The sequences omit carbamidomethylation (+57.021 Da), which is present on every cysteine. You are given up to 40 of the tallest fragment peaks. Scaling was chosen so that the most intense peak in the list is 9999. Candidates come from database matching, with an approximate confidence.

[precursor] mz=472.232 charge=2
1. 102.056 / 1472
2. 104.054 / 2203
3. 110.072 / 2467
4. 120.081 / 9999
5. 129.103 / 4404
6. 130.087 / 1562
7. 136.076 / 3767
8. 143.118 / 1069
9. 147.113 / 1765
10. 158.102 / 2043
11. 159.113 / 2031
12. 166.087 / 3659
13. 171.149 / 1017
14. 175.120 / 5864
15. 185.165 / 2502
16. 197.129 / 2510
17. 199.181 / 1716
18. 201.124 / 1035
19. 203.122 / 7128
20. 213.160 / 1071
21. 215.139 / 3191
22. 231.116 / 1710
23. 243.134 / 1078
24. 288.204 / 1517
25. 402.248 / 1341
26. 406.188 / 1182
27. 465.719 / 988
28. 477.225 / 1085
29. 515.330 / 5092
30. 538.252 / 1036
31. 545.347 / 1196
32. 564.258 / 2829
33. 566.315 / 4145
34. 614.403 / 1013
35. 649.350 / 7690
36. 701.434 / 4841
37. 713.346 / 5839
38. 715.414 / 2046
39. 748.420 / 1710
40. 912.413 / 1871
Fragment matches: Imm-M at 104.054, Imm-F at 120.081, y1 at 175.120, a2 at 203.122, b2 at 231.116, y2 at 288.204, y4 at 566.315, y5-CH4SO at 649.350, y5 at 713.346, y6-CH4SO at 748.420
Peptide candidates:
* MVM(ox)FMLR (98%)
Elemental formula: C41H70N10O9S3 | Calculated mass: 942.4489 Da | Intensity explained: 43% | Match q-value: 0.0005 | Protein: Asparagine synthetase a, putative (Tb07.27M11.260, Q57WT9) | Location: 322-328 | Observed mass: 942.449 Da | Order not fixed by the main ion series: M1-V2, F4-M5

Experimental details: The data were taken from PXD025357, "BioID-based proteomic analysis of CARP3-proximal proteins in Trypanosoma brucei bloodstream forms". Species: Trypanosoma brucei. Sample conditions: material: cells; time: bloodstream form. The digesting enzyme was trypsin. Analysis was carried out on Q Exactive. Charge deconvolution was applied to those fragments whose charge was readable.